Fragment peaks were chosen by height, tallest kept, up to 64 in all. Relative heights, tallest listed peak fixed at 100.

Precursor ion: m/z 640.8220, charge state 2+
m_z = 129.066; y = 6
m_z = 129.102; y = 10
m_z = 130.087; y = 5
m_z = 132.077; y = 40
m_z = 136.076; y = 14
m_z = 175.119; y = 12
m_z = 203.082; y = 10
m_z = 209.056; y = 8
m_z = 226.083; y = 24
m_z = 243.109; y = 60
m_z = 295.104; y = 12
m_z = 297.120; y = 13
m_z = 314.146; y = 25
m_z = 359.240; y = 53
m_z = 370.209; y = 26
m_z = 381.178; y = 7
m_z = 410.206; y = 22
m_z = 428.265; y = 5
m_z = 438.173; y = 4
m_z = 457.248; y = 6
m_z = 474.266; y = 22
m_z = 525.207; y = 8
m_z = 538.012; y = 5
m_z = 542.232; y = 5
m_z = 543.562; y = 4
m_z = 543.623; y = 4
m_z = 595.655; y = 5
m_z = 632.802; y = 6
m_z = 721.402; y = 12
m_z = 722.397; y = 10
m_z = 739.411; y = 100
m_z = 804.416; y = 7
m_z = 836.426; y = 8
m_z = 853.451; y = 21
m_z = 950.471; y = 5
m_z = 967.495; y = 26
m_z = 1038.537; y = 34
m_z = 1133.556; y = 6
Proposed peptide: NQANNPPAN[Deamidated]ALR
Match confidence: secure
Modified residues: deamidation on N9 | Calculated mass: 1279.6269 Da | Explained intensity: 69% | Organism: Homo sapiens | Precursor neutral mass: 1279.629 Da | Order taken from the database: N1-Q2, P6-A8, A10-L11
Explained peaks:
y1	175.119
b2-NH3	226.083
b2	243.109
b3-NH3	297.120
b3	314.146
y3	359.240
y7++	370.209
int. PPAN[Deamidated]	381.178
y4	474.266
b5-NH3	525.207
b5	542.232
y7	739.411
y8-NH3	836.426
y8	853.451
y9-NH3	950.471
y9	967.495
y10	1038.537

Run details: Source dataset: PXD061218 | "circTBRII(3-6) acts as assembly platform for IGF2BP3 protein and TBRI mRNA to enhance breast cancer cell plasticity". Source species: Homo sapiens. Recorded for this sample: strain: MDA-MB-231; material: cell lysate; extract: RNA pull-down with biotinylated antisense probe, on-bead tryptic digest. Enzyme: trypsin. Instrument = Orbitrap Exploris 480; fragmentation = HCD.